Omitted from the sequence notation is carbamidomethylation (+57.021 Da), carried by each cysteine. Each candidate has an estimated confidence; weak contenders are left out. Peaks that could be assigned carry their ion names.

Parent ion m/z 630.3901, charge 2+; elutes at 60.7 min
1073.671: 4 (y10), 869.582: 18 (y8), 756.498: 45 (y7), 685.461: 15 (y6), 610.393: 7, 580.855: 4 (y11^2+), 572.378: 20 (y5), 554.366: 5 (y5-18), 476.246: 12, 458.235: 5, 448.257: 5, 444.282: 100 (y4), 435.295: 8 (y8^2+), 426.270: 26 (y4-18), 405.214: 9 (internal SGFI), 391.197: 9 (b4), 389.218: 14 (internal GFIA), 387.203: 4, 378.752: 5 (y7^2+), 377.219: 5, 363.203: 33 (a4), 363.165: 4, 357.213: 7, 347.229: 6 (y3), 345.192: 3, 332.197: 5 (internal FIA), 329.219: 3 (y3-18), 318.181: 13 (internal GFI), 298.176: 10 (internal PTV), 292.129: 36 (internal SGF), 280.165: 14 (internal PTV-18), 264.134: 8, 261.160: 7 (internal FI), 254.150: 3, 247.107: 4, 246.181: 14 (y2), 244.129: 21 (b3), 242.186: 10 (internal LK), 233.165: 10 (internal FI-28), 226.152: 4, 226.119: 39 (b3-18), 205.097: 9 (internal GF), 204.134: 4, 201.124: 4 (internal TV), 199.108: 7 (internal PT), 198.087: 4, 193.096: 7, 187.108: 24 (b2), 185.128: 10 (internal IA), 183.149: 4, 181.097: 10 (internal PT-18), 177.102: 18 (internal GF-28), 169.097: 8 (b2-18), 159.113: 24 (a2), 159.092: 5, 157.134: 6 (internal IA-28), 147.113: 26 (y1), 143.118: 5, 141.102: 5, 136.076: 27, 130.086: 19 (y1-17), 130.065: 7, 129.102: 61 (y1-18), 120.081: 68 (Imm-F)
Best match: VSGFIALKPTVK
ID confidence: very high
Chemical formula: C60H102N14O15
Precursor error: +0.6 ppm
Bond coverage: 11 of 11
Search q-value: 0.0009
Precursor neutral mass: 1258.766 Da
Specificity: one end was not made by the enzyme
Stretches of unproven order: none

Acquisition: Proteins were proteolysed with trypsin. Acquired on Q Exactive.